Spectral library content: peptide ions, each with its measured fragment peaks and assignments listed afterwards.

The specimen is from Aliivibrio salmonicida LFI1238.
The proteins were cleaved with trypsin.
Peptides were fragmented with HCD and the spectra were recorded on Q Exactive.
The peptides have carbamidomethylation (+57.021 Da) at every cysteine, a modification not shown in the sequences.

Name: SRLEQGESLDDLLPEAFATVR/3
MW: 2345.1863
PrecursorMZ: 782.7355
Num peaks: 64
171.149 5
173.128 5 internal-SL-CO
175.119 6 y1
183.149 5 internal-LP-CO
197.128 3
199.108 10 internal-PE-CO
201.123 7 internal-SL
209.092 5 internal-PE-H2O
211.144 5 internal-LP
215.139 5
227.103 12 internal-PE
228.170 4
229.118 3 internal-LD
230.077 4
246.181 5
249.123 4
259.092 4
277.118 9
280.165 8
298.139 8 internal-PEA
329.145 4
331.125 4
339.202 9
344.145 5 internal-LDD
357.249 5
359.265 5
379.234 12
406.160 4
407.229 8
431.175 4 internal-SLDD
445.740 22 y8^2+
446.272 5 y4
467.298 6
486.268 7 b4
506.334 8
566.366 6
593.340 8 y5
614.325 6 b5
615.317 4
615.783 4 b11^2+
664.377 22 y6
672.332 4 b12^2+
719.444 6
743.409 3
744.352 4
745.461 4
793.420 10 y7
800.388 11 b7
834.471 14
869.407 4 b8-H2O
872.455 6 y8-H2O
873.520 7
887.420 6 b8
890.472 100 y8
935.519 25
1003.557 8 y9
1048.604 6
1115.531 5 b10
1177.646 5
1230.560 36 b11
1278.674 6
1343.644 15 b12
1428.732 7 a13
1456.728 12 b13
Match probability: 99%

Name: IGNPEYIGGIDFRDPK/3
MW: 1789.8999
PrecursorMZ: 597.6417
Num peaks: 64
129.102 41 y1-H2O
130.065 4
130.086 8 y1-NH3
136.076 14 Imm-Y
143.118 7 a2
147.113 21 y1
157.133 4
159.092 9
169.133 9
171.113 19 b2
173.128 5
175.119 10
185.165 4
197.128 4
199.108 17
199.180 19
201.123 6
212.103 4
216.097 4
226.118 4
226.155 17 y2-H2O
227.102 37
227.175 5
228.134 5 internal-IGG
229.093 4
233.132 15
240.134 7
244.129 4
244.165 100 y2
249.159 5
261.127 4
275.207 3
285.155 11 b3
307.092 4
341.145 4 internal-NPE
363.181 5
390.166 21 internal-PEY
419.203 12 internal-DFR
475.256 4
544.203 4
565.310 7
632.304 7
647.831 4
660.373 6
662.362 12 y5
678.394 5
698.383 4
699.388 4
702.359 18
753.881 6 y13^2+
761.357 20
817.384 4
874.440 12
932.410 8
947.491 4 y8
967.353 4
1004.516 18 y9
1037.505 13
1117.600 7 y10
1166.548 4
1263.600 17
1280.664 5 y11
1294.651 4
1434.667 5
Match probability: 99%

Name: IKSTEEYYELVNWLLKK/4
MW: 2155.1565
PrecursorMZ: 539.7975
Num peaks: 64
157.133 13
159.092 30 Imm-W
171.076 10 internal-ST-H2O
173.128 29
175.119 14
183.149 11
185.128 10
185.165 35 internal-LV-CO
189.087 9 internal-ST
197.128 18
201.123 16
202.086 9
213.160 16 internal-LV
214.119 14 internal-VN
215.139 46 internal-EL-CO
225.123 9 internal-EL-H2O
241.082 11 internal-EE-H2O
242.186 37 b2
243.134 24 internal-EL
244.165 10
247.107 18
257.197 11 y2-H2O
259.092 13 internal-EE
265.118 73 internal-EY-CO
275.208 42 y2
293.113 100 internal-EY
299.139 42 internal-YY-CO
300.120 11
301.129 25 internal-NW
327.134 16 internal-YY
344.678 10 b6^2+
388.292 37 y3
400.197 16 internal-VNW
401.252 13 y6^2+
406.197 17 internal-YEL
414.213 35 internal-NWL
446.224 9 internal-KSTE
447.172 17 internal-STEE
450.787 20 y7^2+
456.177 17 internal-EYY
501.375 34 y4
507.329 33 y8^2+
513.284 10 internal-LVNW
527.298 13 internal-NWLL
562.845 33 y9-H2O^2+
571.851 27 y9^2+
575.268 18
626.365 9
636.349 11
653.382 34 y10^2+
670.340 9 b6-H2O
671.327 9 b6-NH3
675.383 14
687.456 30 y5
688.351 38 b6
735.414 12
738.327 10
784.474 14 y6-NH3
801.498 75 y6
851.412 25 b7
880.380 18
900.565 50 y7
1013.651 32 y8
1142.692 15 y9
Match probability: 99%

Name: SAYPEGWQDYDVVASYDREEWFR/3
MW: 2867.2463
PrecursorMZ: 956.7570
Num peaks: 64
199.108 70 internal-PE-CO
201.123 18
216.113 7 internal-GW-CO
227.103 78 internal-PE
228.134 6
233.128 11 internal-YP-CO
242.150 7
244.093 11 internal-QD
244.108 11 internal-GW
251.103 6 internal-SY
261.123 13 internal-YP
277.118 14
279.098 8 internal-DY
284.124 58 internal-PEG
300.119 8
301.150 10
322.140 16 b3
322.188 9 y2
353.219 8
355.140 7
390.165 8 internal-YPE
394.124 7 internal-DYD
442.209 37
461.730 26 y6^2+
470.203 16 internal-PEGW
508.267 30 y3
598.263 12 internal-PEGWQ
637.309 16 y4
656.362 13
679.810 11 y10^2+
713.288 13 internal-PEGWQD
720.360 20
729.345 12 y11^2+
766.352 11 y5
778.879 55 y12^2+
779.380 58 y12^2+ M+1
836.392 19 y13^2+
849.712 45 y20^3+
904.067 11 y21^3+
905.421 10 y6-NH3
917.924 68 y14^2+
922.453 27 y6
975.438 48 y15^2+
975.939 65 y15^2+ M+1
991.378 12
1030.460 9 y16-H2O^2+
1030.957 36 y16-NH3^2+
1039.466 50 y16^2+
1068.564 7
1132.500 23 y17^2+
1133.007 38 y17^2+ M+1
1152.506 10 y18-NH3^2+
1161.017 100 y18^2+
1216.533 13 y19-H2O^2+
1225.539 34 y19^2+
1265.559 12 y20-NH3^2+
1270.549 10 y9-NH3
1274.065 86
1323.667 6
1341.587 16 y10-NH3
1440.653 9 y11-NH3
1539.732 6 y12-NH3
1556.752 7 y12
1557.757 8 y12 M+1
Match probability: 99%

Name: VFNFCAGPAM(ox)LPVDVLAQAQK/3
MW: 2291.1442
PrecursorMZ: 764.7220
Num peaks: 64
169.097 6 internal-PA
169.134 44 internal-PV-CO
183.149 7 internal-LP-CO
197.129 18 internal-PV
199.181 7
200.103 14 internal-AQ
211.144 9 internal-LP
219.149 28 a2
226.119 8 internal-AGP
233.132 11
234.124 7 internal-FN-CO
240.134 7
247.144 18 b2
257.160 7 y2-H2O
258.145 12 y2-NH3
262.119 17 internal-FN
275.171 10 y2
312.155 54 internal-PVD
313.187 7 internal-LAQ
316.133 20 internal-PAM(ox)
328.187 9 internal-DVL
335.208 26
346.209 25 y3
361.187 20 b3
363.203 26
373.154 16 internal-GPAM(ox)
380.193 9
383.229 10
399.224 6 internal-DVLA
411.224 25 internal-PVDV
422.240 14
425.239 8 internal-LPVD
444.190 7
447.202 9
457.239 11 y4-NH3
474.267 21 y4
480.261 7 a4
482.721 7
486.238 6
493.277 8
508.256 7 b4
524.309 12 internal-PVDVL
534.807 16 y10^2+
545.305 43 y5
595.347 8 internal-PVDVLA
658.388 32 y6
722.296 8 b6-NH3
723.403 9
757.457 20 y7
779.317 12 b7-NH3
794.442 7
796.344 19 b7
872.484 52 y8
947.406 8 b9-NH3
964.436 21 b9
967.437 7
971.553 15 y9
1051.595 7
1054.469 17
1068.605 100 y10
1094.444 6 b10-NH3
1111.470 11 b10
1167.555 13
1181.689 12 y11
Match probability: 99%